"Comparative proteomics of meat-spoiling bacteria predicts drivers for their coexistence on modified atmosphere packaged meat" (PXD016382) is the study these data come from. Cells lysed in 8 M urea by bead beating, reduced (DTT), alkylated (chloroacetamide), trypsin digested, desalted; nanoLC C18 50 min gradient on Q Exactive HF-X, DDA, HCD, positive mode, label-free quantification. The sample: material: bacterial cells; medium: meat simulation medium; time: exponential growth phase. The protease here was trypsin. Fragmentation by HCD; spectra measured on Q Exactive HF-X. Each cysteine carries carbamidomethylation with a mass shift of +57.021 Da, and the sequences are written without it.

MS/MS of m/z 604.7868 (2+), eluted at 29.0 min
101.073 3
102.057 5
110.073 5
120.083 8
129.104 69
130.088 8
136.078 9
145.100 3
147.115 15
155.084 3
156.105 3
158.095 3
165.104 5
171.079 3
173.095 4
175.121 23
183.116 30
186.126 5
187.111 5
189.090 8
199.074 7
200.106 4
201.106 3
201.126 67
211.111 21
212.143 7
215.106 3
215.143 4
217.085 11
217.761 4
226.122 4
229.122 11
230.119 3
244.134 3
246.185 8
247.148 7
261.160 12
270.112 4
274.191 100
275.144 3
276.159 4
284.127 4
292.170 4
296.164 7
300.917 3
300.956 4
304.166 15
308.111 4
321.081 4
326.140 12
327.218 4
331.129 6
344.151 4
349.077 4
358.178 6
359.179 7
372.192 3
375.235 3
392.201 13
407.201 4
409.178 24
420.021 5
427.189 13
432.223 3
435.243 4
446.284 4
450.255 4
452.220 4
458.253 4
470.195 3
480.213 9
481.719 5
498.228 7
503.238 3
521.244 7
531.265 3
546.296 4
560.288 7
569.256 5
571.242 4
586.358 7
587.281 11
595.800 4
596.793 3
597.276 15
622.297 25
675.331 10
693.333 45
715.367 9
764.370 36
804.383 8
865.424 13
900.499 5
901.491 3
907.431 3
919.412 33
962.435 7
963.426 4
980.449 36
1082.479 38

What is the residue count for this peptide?
Residue count: 11.

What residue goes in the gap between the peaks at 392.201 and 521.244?
The difference is 129.043, which corresponds to glutamate (E), residue mass 129.043.

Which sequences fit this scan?
EVDTAATEMNK
Chance of being right: 99%
Next best: none

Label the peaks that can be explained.
147.12  y1
261.16  y2
392.20  y3
521.24  y4
622.30  y5
693.33  y6
764.37  y7
865.42  y8
980.45  y9
229.12  b2
344.15  b3
587.28  b6
129.10  y1-H2O
130.09  y1-NH3
244.13  y2-NH3
503.24  y4-H2O
962.44  y9-H2O
963.43  y9-NH3
481.72  y9-H2O^2
211.11  b2-H2O
326.14  b3-H2O
427.19  b4-H2O
498.23  b5-H2O
102.06  a1
201.13  a2

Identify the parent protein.
Secreted cell wall DL-endopeptidase (CNY62_05650, A0A1D2KLN8, Brochothrix thermosphacta), residues 151 to 161 (other genes whose proteins hold it: 1).